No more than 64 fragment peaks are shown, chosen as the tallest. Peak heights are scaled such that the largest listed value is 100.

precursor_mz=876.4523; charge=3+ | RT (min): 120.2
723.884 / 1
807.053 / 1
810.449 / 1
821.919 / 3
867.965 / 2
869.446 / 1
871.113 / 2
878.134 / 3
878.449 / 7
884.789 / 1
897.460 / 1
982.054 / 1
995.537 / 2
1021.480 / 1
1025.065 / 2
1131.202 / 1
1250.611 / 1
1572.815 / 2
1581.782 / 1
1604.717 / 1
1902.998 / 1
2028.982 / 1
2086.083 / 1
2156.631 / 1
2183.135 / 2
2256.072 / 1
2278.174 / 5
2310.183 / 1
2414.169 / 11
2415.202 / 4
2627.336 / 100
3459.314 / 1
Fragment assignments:
mz,ion
723.884,y13++
2278.174,y21+
2415.202,y22+
995.537,b9+
878.449,b8-H2O+
2627.336,p+
First choice: VIHDNFGIVEGLM[Dioxidation]TTVHAITATQK
Posterior probability: 0.30
Measured neutral mass: 2626.335 Da

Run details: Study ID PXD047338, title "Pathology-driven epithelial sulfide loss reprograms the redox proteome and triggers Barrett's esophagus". The material is from Homo sapiens. The sample: material: esophageal biopsy. The peptides result from digestion with trypsin. Acquisition was done on timsTOF Pro 2.